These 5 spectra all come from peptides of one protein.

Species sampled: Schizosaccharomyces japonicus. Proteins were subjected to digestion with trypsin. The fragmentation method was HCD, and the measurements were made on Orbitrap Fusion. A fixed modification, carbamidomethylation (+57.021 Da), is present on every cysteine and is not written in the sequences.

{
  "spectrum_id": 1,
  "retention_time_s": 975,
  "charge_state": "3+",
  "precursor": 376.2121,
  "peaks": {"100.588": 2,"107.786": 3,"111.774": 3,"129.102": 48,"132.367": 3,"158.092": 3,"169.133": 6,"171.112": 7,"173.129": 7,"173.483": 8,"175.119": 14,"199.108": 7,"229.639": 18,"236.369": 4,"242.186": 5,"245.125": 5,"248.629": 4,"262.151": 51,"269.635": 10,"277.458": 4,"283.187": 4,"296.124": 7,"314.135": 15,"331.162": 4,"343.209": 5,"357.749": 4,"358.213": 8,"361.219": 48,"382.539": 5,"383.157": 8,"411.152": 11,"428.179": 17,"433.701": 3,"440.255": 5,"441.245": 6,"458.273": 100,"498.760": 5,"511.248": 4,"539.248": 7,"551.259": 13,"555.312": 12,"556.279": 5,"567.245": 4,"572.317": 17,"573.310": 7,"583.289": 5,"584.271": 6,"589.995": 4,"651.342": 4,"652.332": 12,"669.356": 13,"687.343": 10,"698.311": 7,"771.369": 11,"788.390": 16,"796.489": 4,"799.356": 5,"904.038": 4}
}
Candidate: LKPTDNPVSR - 95%
Marked peaks: 158.09 is y1-NH3+, 171.11 is int PT-CO, 175.12 is y1+, 199.11 is int PT, 229.64 is y4++, 242.19 is b2+, 245.13 is y2-NH3+, 262.15 is y2+, 296.12 is int PTD-H2O, 314.14 is int PTD, 343.21 is y3-H2O+, 361.22 is y3+, 428.18 is int PTDN, 441.25 is y4-NH3+, 458.27 is y4+, 498.76 is y9-NH3++, 555.31 is b5+, 572.32 is y5+, 651.34 is b6-H2O+, 652.33 is b6-NH3+, 669.36 is b6+, 687.34 is y6+, 771.37 is y7-NH3+, 788.39 is y7+

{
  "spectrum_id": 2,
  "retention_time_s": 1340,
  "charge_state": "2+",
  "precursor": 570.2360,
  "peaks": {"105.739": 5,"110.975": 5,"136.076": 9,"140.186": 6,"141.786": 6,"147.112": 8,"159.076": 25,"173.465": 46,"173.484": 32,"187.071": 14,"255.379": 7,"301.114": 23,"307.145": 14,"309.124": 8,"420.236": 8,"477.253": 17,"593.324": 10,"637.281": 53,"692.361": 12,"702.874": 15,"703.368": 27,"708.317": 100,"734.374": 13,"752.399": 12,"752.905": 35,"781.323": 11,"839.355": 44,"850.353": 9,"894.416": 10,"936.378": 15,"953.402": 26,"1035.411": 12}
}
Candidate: DANMACGLCK - 99%
Marked peaks: 147.11 is y1+, 159.08 is a2+, 187.07 is b2+, 301.11 is b3+, 307.15 is y2+, 477.25 is y4+, 637.28 is y5+, 708.32 is y6+, 839.36 is y7+, 936.38 is y8-NH3+, 953.40 is y8+

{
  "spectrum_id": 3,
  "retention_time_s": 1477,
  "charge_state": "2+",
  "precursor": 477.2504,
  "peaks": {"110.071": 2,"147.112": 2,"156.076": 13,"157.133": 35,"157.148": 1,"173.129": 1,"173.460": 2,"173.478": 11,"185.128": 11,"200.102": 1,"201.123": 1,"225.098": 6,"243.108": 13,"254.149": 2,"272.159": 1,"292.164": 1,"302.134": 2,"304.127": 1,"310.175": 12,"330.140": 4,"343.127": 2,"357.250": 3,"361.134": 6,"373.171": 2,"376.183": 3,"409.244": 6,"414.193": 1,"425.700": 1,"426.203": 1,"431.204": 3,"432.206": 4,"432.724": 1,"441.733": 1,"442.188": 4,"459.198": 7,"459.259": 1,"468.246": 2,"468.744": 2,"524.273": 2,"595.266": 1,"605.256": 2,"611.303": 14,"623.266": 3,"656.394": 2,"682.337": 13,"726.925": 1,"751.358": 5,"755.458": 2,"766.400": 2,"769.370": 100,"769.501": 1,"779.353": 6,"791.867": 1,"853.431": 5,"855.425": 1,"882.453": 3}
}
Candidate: ALSASDVYK - 99%
Marked peaks: 147.11 is y1+, 157.13 is a2+, 173.13 is int LS-CO, 185.13 is b2+, 201.12 is int LS, 254.15 is b3-H2O+, 272.16 is b3+, 292.16 is y2-H2O+, 302.13 is int SDV, 310.18 is y2+, 361.13 is int SASD, 373.17 is int ASDV, 376.18 is y7-H2O++, 409.24 is y3+, 432.72 is y8-H2O++, 441.73 is y8++, 468.25 is parent-H2O++, 524.27 is y4+, 611.30 is y5+, 682.34 is y6+, 751.36 is y7-H2O+, 769.37 is y7+, 882.45 is y8+

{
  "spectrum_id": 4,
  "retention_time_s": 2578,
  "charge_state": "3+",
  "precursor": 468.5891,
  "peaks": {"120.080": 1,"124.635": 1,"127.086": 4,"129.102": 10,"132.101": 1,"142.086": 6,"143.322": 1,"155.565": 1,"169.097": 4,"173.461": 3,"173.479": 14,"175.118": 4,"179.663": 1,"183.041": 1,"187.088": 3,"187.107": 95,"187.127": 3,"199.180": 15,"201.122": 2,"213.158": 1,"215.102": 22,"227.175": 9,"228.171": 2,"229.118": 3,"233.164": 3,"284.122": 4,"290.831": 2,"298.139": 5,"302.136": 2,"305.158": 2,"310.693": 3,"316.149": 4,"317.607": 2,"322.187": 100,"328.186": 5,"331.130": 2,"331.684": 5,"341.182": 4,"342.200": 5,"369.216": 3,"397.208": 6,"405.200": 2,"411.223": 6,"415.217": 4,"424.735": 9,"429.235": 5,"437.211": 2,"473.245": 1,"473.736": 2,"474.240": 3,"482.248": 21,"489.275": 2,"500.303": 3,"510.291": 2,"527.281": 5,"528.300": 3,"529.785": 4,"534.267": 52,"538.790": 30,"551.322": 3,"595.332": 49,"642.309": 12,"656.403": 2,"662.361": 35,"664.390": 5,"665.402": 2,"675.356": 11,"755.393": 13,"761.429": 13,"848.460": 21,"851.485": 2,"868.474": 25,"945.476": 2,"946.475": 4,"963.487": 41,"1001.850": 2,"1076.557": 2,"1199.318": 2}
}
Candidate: DVLLDSVKPDFR - 99%
Marked peaks: 120.08 is Imm-F, 175.12 is y1+, 187.11 is a2+, 199.18 is int LL-CO, 201.12 is int LD-CO, 213.16 is int VL, 215.10 is b2+, 227.18 is int LL, 228.17 is int VK, 229.12 is int LD, 284.12 is int DSV-H2O, 298.14 is int LDS-H2O, 302.14 is int DSV, 305.16 is y2-NH3+, 316.15 is int LDS, 322.19 is y2+, 328.19 is b3+, 331.68 is y5++, 341.18 is int KPD, 342.20 is int LLD, 415.22 is int LDSV, 424.74 is y7++, 429.24 is int LLDS, 437.21 is y3+, 473.25 is y8-H2O++, 473.74 is y8-NH3++, 474.24 is y8-NH3++ 13C, 482.25 is y8++, 529.79 is y9-H2O++, 534.27 is y4+, 538.79 is y9++, 595.33 is y10++, 662.36 is y5+, 761.43 is y6+, 848.46 is y7+, 945.48 is y8-H2O+, 963.49 is y8+

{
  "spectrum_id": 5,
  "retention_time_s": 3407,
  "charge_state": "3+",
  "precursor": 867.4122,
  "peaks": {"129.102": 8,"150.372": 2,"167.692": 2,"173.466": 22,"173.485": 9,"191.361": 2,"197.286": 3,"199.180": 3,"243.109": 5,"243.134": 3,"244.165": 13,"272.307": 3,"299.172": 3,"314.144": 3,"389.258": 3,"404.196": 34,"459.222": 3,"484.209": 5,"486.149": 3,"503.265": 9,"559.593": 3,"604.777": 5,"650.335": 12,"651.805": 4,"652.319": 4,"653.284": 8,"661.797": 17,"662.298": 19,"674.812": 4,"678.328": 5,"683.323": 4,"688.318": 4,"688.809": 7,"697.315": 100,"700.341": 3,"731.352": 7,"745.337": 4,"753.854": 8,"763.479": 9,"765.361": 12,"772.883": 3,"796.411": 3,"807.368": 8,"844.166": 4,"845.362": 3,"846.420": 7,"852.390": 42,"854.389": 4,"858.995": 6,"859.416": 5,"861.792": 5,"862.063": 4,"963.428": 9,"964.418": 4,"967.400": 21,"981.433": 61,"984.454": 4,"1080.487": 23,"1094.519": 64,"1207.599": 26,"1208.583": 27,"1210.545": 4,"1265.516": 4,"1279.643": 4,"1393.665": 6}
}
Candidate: KLFCEECIQNALLESDFVCPK - 99%
Marked peaks: 129.10 is y1-H2O+, 243.11 is int QN, 243.13 is int LE, 244.17 is y2+, 299.17 is int NAL, 314.14 is int QNA, 389.26 is b3+, 404.20 is y3+, 484.21 is b7++, 503.27 is y4+, 604.78 is b9++, 650.34 is y5+, 653.28 is b10-NH3++, 661.80 is b10++, 662.30 is b10++ 13C, 678.33 is b5+, 688.32 is b11-H2O++, 688.81 is b11-NH3++, 697.32 is b11++, 745.34 is b12-NH3++, 753.85 is b12++, 765.36 is y6+, 807.37 is b6+, 852.39 is y7+, 963.43 is y8-H2O+, 964.42 is y8-NH3+, 967.40 is b7+, 981.43 is y8+, 1080.49 is b8+, 1094.52 is y9+, 1207.60 is y10+

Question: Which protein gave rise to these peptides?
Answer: Ubiquitin-protein ligase E3 RBBP6 family protein (mpe1, B6K0V3).

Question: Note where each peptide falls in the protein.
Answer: LKPTDNPVSR (116-125), ALSASDVYK (262-270), DANMACGLCK (275-284), KLFCEECIQNALLESDFVCPK (298-318), DVLLDSVKPDFR (323-334).

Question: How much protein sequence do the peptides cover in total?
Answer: 13%, that is 62 of 488 residues.